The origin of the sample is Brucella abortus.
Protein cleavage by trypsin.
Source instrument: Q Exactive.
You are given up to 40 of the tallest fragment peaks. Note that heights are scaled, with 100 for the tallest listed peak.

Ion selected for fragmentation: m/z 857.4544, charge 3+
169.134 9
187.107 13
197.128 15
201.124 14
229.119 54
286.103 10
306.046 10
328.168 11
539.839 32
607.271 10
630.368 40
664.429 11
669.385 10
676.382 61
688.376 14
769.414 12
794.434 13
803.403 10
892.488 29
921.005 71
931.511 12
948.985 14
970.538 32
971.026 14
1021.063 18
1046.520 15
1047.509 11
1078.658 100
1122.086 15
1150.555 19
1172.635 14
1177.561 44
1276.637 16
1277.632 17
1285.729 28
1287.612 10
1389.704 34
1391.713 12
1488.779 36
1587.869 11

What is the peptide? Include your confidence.
- LDVSDTVGPVVVLVMDKDTQNLGR, probability 99%

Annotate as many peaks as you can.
{"921.01": "y17++", "229.12": "b2", "1177.56": "y10", "1488.78": "y13", "1389.70": "y12", "970.54": "y18++", "892.49": "y16++", "1021.06": "y19++", "1277.63": "y11 isotope", "1276.64": "y11", "1046.52": "y9", "1122.09": "y21++", "197.13": "internal PV", "688.38": "y6", "201.12": "a2", "794.43": "y14++", "187.11": "internal VS", "931.51": "y8", "1587.87": "y14", "803.40": "y7", "169.13": "internal PV-CO"}
Further peaks fit a co-eluting peptide: VFSGNRPSLTLIHDMLDPYALGR (3+), giving y6 676.38, y10 1150.56, b12 1285.73, y11 1287.61